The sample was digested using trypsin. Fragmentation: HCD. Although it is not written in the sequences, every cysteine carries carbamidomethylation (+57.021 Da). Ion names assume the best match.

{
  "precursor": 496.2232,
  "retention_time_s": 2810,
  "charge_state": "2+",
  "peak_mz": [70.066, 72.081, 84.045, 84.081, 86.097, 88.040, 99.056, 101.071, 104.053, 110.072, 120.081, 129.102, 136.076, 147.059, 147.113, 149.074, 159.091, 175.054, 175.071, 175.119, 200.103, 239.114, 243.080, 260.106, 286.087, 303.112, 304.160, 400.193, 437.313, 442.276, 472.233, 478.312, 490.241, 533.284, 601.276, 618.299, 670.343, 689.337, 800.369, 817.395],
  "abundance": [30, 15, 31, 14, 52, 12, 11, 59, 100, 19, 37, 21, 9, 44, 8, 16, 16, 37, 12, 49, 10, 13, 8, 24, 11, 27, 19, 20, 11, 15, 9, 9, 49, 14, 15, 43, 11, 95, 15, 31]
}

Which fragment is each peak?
{"175.12": "y1 +R", "304.16": "y2 +E", "490.24": "y3 +W", "618.30": "y4 +Q", "689.34": "y5 +A", "817.40": "y6 +Q", "175.05": "b1 +[Carbamyl]-M", "303.11": "b2 +Q", "472.23": "y3-H2O", "601.28": "y4-NH3", "800.37": "y6-NH3", "400.19": "y6-H2O++", "286.09": "b2-NH3", "147.06": "a1", "200.10": "QA internal", "84.05": "E-H2O immonium", "101.07": "Q immonium", "104.05": "M immonium", "159.09": "W immonium"}

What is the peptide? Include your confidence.
[Carbamyl]-MQAQWER (confidence 0.99)

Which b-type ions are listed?
b1 and b2.